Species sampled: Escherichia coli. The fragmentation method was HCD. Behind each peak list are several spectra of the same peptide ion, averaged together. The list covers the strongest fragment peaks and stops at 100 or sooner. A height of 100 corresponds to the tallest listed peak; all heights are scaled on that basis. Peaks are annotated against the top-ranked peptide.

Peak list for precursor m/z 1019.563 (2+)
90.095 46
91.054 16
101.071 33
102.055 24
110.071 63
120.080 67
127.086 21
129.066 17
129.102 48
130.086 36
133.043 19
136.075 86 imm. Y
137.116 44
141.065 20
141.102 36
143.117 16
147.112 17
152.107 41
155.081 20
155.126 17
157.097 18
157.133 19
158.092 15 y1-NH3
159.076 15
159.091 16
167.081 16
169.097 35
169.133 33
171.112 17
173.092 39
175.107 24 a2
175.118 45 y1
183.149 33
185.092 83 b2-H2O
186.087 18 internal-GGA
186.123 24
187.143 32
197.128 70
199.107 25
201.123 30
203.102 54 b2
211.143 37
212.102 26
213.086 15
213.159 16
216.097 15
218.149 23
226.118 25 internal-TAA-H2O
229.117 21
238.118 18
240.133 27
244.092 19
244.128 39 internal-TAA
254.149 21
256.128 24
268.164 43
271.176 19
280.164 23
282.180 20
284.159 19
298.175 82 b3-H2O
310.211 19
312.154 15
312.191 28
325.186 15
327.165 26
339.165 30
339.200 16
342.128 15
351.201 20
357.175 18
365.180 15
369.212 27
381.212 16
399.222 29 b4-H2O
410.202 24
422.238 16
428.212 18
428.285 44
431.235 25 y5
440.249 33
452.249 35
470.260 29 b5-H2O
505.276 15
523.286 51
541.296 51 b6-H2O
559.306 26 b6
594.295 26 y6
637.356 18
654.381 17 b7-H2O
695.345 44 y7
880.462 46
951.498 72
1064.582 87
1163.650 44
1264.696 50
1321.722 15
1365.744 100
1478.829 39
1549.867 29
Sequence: TTLTAAITTVLAK[Carboxymethyl]TYGGAAR
Conf.: highly likely, 90%
Modified residues: carboxymethylation on K13
Theoretical neutral mass: 2037.1106 Da
Intensity explained: 23%
Bonds covered: 6 of 19